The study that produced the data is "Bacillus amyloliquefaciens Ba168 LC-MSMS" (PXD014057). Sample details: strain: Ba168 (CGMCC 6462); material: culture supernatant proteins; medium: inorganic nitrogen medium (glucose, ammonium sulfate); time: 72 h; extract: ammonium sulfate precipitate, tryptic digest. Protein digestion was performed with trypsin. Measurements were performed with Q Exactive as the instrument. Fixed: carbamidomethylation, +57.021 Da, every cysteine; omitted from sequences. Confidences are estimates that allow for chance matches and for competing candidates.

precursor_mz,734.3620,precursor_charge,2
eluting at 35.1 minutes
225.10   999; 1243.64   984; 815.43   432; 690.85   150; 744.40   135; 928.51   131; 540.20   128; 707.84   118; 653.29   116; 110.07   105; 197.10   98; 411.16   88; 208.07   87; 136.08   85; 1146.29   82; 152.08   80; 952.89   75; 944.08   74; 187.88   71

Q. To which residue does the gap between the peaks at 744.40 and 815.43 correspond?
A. The observed gap, 71.03, agrees with the residue mass of alanine (A), 71.04.

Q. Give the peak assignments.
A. 744.40 (y6); 815.43 (y7 +A); 928.51 (y8 +I); 1243.64 (y11 +GEE); 690.85 (y12++ +H); 225.10 (b2 +SH); 411.16 (b4 +GE); 540.20 (b5 +E); 653.29 (b6 +I); 197.10 (a2); 110.07 (imm H)

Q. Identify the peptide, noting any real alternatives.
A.
- SHGEEIAQEVVNR - very high

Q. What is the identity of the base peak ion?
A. That peak, m/z 225.10, is b2: the first 2 residues (SH), charge 1+.

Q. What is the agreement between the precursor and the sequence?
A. Referenced to the computed m/z of 734.3630, the error is -1.3 ppm.

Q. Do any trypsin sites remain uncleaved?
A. No site was missed.